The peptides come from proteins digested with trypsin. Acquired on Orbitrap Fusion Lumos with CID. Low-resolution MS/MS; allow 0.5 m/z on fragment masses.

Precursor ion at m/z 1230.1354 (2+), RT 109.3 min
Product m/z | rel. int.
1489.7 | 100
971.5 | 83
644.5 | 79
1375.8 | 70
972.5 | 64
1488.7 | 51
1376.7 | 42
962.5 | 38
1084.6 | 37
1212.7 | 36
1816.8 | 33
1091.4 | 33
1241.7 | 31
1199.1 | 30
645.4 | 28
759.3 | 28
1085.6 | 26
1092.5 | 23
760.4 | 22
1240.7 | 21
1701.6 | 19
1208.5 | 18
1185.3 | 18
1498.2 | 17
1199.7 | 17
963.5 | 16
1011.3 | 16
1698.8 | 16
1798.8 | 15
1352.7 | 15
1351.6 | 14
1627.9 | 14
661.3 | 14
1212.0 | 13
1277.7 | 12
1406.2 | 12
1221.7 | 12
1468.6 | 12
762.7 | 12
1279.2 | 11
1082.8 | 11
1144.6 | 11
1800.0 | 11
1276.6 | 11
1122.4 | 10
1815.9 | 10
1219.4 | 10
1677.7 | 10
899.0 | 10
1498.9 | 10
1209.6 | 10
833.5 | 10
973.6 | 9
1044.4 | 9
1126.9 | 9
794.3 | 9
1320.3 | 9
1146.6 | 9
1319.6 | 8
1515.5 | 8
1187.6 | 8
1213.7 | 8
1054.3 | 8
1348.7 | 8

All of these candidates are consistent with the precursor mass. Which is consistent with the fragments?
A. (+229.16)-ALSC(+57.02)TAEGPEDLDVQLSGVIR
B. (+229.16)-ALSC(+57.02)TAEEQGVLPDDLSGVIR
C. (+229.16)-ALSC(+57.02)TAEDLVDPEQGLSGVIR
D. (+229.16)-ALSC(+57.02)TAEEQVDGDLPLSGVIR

Option B, (+229.16)-ALSC(+57.02)TAEEQGVLPDDLSGVIR. Matches (b and y ions) = 8 for A, 17 for B, 8 for C and 11 for D.

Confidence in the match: 99%
Peaks accounted for: y6 = 644.5 | y7 = 759.3 | y9 = 971.5 | y10 = 1084.6 | y12 = 1240.7 | b4 = 661.3 | b6 = 833.5 | b7 = 962.5 | b8 = 1091.4 | b9 = 1219.4 | b10 = 1276.6 | b11 = 1375.8 | b12 = 1488.7 | b15 = 1815.9 | y13-NH3 = 1351.6 | y17 or b15-NH3 = 1798.8 | y6 isotope = 645.4 | b7 isotope = 963.5 | y9 isotope = 972.5 | y10 isotope = 1085.6 | b8 isotope = 1092.5 | y13-NH3 isotope = 1352.7 | b11 isotope = 1376.7